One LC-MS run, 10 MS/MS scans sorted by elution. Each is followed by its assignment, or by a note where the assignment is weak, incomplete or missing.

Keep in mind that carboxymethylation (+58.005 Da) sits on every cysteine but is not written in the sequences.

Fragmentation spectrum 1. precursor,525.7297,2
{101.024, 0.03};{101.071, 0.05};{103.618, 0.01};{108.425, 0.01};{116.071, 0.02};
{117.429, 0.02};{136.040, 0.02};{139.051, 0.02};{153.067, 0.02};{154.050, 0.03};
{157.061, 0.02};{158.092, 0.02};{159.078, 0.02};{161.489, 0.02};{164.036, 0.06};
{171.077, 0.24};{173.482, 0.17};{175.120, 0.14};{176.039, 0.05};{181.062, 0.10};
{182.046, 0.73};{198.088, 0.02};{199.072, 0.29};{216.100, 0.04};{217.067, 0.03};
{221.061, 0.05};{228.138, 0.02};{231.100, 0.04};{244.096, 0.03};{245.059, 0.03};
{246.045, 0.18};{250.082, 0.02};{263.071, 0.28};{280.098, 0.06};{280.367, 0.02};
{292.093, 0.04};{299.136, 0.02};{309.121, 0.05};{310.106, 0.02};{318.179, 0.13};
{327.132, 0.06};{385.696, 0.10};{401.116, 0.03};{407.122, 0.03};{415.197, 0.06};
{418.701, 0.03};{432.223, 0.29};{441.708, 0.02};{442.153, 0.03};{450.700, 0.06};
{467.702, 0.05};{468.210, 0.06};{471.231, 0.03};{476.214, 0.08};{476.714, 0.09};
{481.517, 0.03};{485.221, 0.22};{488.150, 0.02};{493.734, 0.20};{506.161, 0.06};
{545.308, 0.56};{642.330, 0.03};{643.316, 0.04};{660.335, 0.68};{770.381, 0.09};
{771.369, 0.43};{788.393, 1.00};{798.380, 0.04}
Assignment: DM[+15.9949]QDLNE[+14.0157]R [90%]
Assignments:
- y6, 788.393
- y5, 660.335
- y4, 545.308
- y6-NH3, 771.369
- y3, 432.223
- b2-CH4SO, 199.072
- b2, 263.071
- parent-CH4SO^2, 493.734
- y1, 175.120
- y2, 318.179
- y6-H2O^2, 385.696
- y6-H2O, 770.381
- b3-CH4SO, 327.132
- b4, 506.161
- y3-NH3, 415.197
- immonium Q, 101.071
- internal QD-CO, 216.100
- b2-H2O, 245.059
- y5-H2O, 642.330
- internal QD, 244.096
- b4-H2O, 488.150
- internal LN, 228.138
- y1-NH3, 158.092

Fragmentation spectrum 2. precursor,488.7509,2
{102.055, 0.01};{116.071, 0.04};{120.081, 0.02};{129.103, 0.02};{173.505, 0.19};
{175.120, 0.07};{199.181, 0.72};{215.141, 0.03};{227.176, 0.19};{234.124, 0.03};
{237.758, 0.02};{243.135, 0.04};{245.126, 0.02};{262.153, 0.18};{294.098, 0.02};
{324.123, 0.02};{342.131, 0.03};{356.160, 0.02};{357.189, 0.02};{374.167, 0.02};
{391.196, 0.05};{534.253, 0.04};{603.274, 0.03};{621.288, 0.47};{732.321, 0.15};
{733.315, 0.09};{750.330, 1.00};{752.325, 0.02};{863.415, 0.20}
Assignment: LLESE[+14.0157]ESR [90%]
Assignments:
- y6, 750.330
- a2, 199.181
- y5, 621.288
- y7, 863.415
- b2, 227.176
- y2, 262.153
- y6-H2O, 732.321
- y1, 175.120
- y3, 391.196
- y4, 534.253
- internal LE, 243.135
- internal LE-CO, 215.141
- y5-H2O, 603.274
- y3-NH3, 374.167
- y2-NH3, 245.126
- immonium E, 102.055

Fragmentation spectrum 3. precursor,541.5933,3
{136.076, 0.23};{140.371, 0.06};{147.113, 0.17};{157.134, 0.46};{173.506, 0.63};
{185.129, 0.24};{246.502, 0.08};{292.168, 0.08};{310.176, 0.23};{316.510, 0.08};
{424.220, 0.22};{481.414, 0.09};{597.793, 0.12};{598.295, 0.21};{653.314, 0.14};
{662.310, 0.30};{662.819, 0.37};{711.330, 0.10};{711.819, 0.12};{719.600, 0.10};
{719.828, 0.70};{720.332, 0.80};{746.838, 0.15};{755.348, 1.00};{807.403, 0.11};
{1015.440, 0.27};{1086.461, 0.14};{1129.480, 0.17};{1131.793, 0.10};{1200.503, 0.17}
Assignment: LADELRQEQ[+0.9840]DNYK [45%]; LADELRQ[+0.9840]EQDNYK [40%]; LADELRQEQDN[+0.9840]YK [10%]
Assignments, assuming the first:
- y12^2, 755.348
- y11^2 13C, 720.332
- y11^2, 719.828
- a2, 157.134
- y10^2, 662.310
- b2, 185.129
- y2, 310.176
- immonium Y, 136.076
- y3, 424.220
- y1, 147.113
- y12-NH3^2, 746.838
- y10-H2O^2, 653.314
- y9^2, 597.793
- y2-H2O, 292.168

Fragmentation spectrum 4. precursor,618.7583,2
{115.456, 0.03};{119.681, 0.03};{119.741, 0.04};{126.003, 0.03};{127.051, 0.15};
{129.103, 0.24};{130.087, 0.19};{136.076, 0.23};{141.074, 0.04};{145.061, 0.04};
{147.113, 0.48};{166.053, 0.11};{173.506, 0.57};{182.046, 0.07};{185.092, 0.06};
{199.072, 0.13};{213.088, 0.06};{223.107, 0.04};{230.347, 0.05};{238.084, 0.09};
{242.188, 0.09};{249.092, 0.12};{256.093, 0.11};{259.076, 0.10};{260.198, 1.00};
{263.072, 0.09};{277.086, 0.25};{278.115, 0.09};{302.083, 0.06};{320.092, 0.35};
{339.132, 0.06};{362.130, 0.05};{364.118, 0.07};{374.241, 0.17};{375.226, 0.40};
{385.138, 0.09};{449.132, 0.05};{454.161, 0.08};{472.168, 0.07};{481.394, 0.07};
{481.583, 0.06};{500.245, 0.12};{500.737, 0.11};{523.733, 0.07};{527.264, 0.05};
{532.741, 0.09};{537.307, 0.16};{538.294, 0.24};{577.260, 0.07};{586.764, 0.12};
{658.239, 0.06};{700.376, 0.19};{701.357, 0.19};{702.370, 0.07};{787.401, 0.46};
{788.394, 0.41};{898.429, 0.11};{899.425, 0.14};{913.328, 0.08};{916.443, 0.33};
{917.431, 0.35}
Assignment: GDM[+15.9949]ESYYN[+0.9840]LK [98%]
Assignments:
- y2, 260.198
- y1, 147.113
- y6, 788.394
- y3, 375.226
- b3, 320.092
- y7, 917.431
- internal M[+15.9949]E, 277.086
- y1-H2O, 129.103
- y4, 538.294
- immonium Y, 136.076
- y5, 701.357
- y1-NH3, 130.087
- y7-H2O, 899.425
- internal M[+15.9949]E-CO, 249.092
- parent-CH4SO^2, 586.764
- y8-CH4SO^2, 500.737
- b3-CH4SO, 256.093
- internal M[+15.9949]E-H2O, 259.076
- y2-H2O, 242.188
- b4-CH4SO, 385.138
- y8^2, 532.741
- internal DM[+15.9949], 263.072
- b8-CH4SO, 913.328
- internal M[+15.9949]ES, 364.118
- b5-CH4SO, 472.168
- y8-H2O^2, 523.733
- b3-H2O, 302.083
- b4, 449.132
- a2, 145.061

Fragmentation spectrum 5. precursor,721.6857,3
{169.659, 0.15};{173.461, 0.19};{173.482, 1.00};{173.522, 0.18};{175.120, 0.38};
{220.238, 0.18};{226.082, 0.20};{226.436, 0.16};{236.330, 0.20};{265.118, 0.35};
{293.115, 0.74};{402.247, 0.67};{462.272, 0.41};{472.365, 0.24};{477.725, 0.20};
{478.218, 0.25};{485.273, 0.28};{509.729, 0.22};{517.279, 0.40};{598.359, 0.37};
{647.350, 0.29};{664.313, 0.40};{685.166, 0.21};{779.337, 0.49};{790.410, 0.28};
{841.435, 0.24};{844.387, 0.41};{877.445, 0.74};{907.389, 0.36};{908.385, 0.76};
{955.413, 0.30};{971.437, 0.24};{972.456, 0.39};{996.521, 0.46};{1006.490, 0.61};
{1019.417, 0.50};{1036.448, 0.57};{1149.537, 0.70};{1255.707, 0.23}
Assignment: NKLEIQNSSIQEDM[+15.9949]N[+0.9840]NLR [95%]
Assignments:
- y7, 908.385
- y9, 1149.537
- y3, 402.247
- y8, 1036.448
- y8-NH3, 1019.417
- y6, 779.337
- b9-H2O, 996.521
- y7-CH4SO, 844.387
- y4, 517.279
- y5, 664.313
- y1, 175.120
- b5, 598.359
- b4, 485.273
- y8-H2O^2, 509.729

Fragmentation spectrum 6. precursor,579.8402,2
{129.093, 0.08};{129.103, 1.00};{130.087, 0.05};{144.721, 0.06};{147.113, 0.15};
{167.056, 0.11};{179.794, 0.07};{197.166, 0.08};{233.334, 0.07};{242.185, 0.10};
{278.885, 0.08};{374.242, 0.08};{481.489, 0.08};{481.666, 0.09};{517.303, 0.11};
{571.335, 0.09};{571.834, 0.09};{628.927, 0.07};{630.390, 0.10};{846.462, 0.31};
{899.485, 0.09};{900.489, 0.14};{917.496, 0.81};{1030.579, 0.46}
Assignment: KLASELE[+14.0157]NLK [85%]
Assignments:
- y1-H2O, 129.103
- y8, 917.496
- y9, 1030.579
- y7, 846.462
- y1, 147.113
- y4, 517.303
- b2, 242.185
- y5, 630.390
- parent-NH3^2 13C, 571.834
- parent-NH3^2, 571.335
- b8, 899.485
- y3, 374.242
- y1-NH3, 130.087

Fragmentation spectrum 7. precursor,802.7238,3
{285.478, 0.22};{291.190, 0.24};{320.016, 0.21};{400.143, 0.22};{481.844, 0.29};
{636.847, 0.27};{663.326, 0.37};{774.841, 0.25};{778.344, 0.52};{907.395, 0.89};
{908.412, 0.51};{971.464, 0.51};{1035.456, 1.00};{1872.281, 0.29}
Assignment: DKNKLEIQN[+0.9840]SSIQEDM[+15.9949]NNLR [25%]; DKN[+0.9840]KLEIQNSSIQEDM[+15.9949]NNLR [25%]; DKNKLEIQ[+0.9840]NSSIQEDM[+15.9949]NNLR [5%]
Assignments, assuming the first:
- y8, 1035.456
- y7, 907.395
- y6, 778.344
- y5, 663.326
- y13-NH3^2, 774.841

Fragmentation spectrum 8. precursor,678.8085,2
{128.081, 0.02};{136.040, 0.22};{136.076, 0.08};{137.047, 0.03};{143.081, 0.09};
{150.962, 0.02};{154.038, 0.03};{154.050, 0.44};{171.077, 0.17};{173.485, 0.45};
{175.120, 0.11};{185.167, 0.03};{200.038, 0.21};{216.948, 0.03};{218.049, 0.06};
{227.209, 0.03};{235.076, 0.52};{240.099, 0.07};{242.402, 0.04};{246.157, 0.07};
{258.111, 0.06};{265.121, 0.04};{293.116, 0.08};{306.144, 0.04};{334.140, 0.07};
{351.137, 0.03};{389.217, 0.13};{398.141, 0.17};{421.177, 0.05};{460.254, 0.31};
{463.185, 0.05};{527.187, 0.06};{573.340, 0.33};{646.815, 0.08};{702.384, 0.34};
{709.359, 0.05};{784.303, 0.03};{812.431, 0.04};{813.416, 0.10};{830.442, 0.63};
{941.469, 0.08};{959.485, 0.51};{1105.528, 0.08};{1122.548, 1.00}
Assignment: SM[+15.9949]YEQELAE[+14.0157]AR [90%]
Assignments:
- y9, 1122.548
- y7, 830.442
- b2, 235.076
- y8, 959.485
- y6, 702.384
- y5, 573.340
- y4, 460.254
- b2-CH4SO, 171.077
- b3, 398.141
- y3, 389.217
- y1, 175.120
- y7-NH3, 813.416
- parent-CH4SO^2, 646.815
- y9-NH3, 1105.528
- internal YE, 293.116
- immonium Y, 136.076
- y8-H2O, 941.469
- b3-CH4SO, 334.140
- y2, 246.157
- internal EQ-H2O, 240.099
- internal EQ, 258.111
- b4, 527.187
- b4-CH4SO, 463.185
- internal YEQ, 421.177
- y7-H2O, 812.431
- internal YE-CO, 265.121

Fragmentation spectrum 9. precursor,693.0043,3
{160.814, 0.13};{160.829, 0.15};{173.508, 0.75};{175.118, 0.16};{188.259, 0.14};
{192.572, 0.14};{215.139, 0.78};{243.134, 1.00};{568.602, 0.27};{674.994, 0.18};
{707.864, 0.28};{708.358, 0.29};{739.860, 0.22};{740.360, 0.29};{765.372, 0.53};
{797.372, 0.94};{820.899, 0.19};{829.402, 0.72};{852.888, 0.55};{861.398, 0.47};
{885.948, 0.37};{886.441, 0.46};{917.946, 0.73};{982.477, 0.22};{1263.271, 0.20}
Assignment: LEIQN[+0.9840]SSIQEDM[+15.9949]NNLRR [40%]; LEIQNSSIQEDM[+15.9949]N[+0.9840]NLRR [15%]; LEIQNSSIQEDM[+15.9949]NN[+0.9840]LRR [15%]; LEIQNSSIQ[+0.9840]EDM[+15.9949]NNLRR [10%]
Assignments, assuming the first:
- b2, 243.134
- y13^2, 797.372
- a2, 215.139
- y15^2, 917.946
- y14-CH4SO^2, 829.402
- y14-NH3^2, 852.888
- y13-CH4SO^2, 765.372
- y14^2, 861.398
- b8, 886.441
- y15-CH4SO^2, 885.948
- y12^2 13C, 740.360
- y16^2, 982.477
- y12^2, 739.860
- y1, 175.118

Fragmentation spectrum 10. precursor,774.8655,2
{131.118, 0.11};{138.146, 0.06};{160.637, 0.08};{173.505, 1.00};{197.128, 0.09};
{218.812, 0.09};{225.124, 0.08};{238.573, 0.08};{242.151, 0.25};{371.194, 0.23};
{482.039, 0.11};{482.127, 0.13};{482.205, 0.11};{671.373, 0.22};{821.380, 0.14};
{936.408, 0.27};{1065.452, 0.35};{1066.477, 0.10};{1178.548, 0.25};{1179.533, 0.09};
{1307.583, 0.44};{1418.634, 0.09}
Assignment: IQELEDTCE[+14.0157]QLR [35%]
Assignments:
- y10, 1307.583
- y8, 1065.452
- y7, 936.408
- b2, 242.151
- y9, 1178.548
- b3, 371.194
- y6, 821.380
- y11-NH3, 1418.634
- b2-NH3, 225.124

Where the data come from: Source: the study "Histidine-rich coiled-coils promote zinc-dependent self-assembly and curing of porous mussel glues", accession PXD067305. The sample was taken from Mytilus edulis. The study examines a histidine-rich mussel foot protein (mefp-12) and its role in zinc-dependent assembly and curing of mussel adhesive plaques. Gel bands of mussel glue proteins were analysed by proteomics to identify proteins. Digested with trypsin. Acquired on Orbitrap Fusion.